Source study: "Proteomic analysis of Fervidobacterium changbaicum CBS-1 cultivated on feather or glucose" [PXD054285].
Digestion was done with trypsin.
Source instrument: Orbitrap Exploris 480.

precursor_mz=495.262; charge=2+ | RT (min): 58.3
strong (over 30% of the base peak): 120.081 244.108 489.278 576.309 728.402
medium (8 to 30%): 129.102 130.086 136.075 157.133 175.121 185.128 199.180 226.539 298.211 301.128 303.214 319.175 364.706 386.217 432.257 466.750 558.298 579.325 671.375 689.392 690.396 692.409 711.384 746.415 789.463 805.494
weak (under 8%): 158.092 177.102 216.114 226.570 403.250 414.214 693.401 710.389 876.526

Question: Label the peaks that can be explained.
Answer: 158.092 = y1-NH3; 175.121 = y1; 301.128 = b2; 386.217 = a3; 414.214 = b3; 489.278 = y4; 558.298 = y5-H2O; 576.309 = y5; 671.375 = y6-H2O; 689.392 = y6

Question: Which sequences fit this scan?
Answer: NWLSISNR
Confidence in the match: 95%

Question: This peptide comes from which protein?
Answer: N-acetyltransferase (CBS1_00910, A0ABX5QQ64), residues 66 to 73.